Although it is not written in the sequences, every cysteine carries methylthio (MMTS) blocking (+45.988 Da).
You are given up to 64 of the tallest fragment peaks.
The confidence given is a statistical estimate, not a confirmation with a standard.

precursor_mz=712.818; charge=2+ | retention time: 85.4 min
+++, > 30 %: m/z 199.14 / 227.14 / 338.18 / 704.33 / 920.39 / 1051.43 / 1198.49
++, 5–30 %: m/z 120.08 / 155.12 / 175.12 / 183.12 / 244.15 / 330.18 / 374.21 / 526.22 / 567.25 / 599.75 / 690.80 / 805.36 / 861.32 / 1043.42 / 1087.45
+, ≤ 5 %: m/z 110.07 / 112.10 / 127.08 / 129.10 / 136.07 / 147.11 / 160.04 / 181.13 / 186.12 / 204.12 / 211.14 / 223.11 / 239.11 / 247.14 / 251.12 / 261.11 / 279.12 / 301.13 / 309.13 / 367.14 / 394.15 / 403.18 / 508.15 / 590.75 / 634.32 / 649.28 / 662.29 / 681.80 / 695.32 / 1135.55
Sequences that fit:
1. [+26.0157]-TVFMDTHNDYR, 0.60
Measured neutral mass: 1423.621 Da
Peak identities: y9 1198.49 | a2 199.14 | b2 227.14 | y2 338.18 | y8 1051.43 | y7 920.39 | y9²⁺ 599.75 | y6 805.36 | b3 374.21 | b9 1087.45 | y4 567.25 | y1 175.12 | y8²⁺ 526.22 | immonium F 120.08 | int FM-CO 251.12 | immonium H 110.07 | y10²⁺ 649.28 | y9-H2O²⁺ 590.75 | int FMD 394.15 | y6²⁺ 403.18 | int HND 367.14 | int TH 239.11 | immonium Y 136.07 | int FM 279.12 | int VF 247.14

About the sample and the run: The sample derives from Heligmosomoides polygyrus bakeri. Conditions of this sample: material: excretory-secretory products; time: L4 stage (6 days post infection). Protein cleavage by trypsin. Tandem mass spectra were obtained on LTQ Orbitrap Elite.